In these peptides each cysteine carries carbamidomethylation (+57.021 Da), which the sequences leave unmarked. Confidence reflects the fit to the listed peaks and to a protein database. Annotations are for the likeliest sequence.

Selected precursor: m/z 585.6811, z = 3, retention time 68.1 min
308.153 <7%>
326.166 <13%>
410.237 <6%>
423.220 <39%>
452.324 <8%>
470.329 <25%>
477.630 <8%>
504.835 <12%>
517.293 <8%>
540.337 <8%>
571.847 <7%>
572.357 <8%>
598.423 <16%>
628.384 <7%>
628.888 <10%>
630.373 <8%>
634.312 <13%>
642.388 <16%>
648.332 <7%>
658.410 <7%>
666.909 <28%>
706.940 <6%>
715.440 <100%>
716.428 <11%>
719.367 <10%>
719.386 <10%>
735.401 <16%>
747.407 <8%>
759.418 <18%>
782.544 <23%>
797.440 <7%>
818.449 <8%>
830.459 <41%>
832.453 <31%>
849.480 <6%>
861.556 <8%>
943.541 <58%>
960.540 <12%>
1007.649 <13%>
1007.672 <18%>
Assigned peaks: 470.33 = y4; 598.42 = y5; 782.54 = y7; 1007.65 = y9; 666.91 = y12(2+); 715.44 = y13(2+); 326.17 = b3; 423.22 = b4; 410.24 = internal-PQAI; 648.33 = internal-PPLDPQ
Best match: DPLPPLDPQAIKPILK (strong, 90%)
Chemical formula: C83H139N19O22; Intensity explained: 41%; Cleavages seen: 6 of 15; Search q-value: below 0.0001; Taxon: Homo sapiens; Order taken from the database: D1-L3, P5-D7, P8-Q9, A10-I11, P13-K16
Probable second peptide in the scan: ILLAELEQLK [z=2] - 517.29 = y4; 540.34 = b5; 630.37 = y5; 759.42 = y6; 830.46 = y7; 943.54 = y8

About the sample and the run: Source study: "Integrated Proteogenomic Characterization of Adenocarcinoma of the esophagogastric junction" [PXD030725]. Sample organism: Homo sapiens. Recorded for this sample: material: esophagogastric junction tissue. The digestion used trypsin. What were the spectra measured on? autoflex.